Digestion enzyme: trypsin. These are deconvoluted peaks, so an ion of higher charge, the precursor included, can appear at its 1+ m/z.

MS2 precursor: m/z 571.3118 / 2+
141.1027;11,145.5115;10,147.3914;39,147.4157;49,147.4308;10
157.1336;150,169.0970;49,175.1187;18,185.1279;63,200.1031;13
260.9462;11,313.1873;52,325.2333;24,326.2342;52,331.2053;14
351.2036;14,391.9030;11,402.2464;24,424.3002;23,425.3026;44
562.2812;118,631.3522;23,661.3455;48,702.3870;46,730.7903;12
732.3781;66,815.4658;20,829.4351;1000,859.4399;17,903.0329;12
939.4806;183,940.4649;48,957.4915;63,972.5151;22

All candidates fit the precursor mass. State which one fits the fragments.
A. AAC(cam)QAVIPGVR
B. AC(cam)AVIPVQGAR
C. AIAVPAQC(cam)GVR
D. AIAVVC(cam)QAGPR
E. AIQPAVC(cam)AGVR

Choice E (AIQPAVC(cam)AGVR). Totals of matched b and y ions: 2 for A, 1 for B, 4 for C, 3 for D and 10 for E.

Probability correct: 0.99
Peak annotations:
mz,ion
141.1027,int(PA-CO)
157.1336,a2
169.0970,int(PA)
175.1187,y1
185.1279,b2
313.1873,b3
331.2053,y3
402.2464,y4
562.2812,y5
661.3455,y6
732.3781,y7
829.4351,y8
940.4649,y9-NH3
957.4915,y9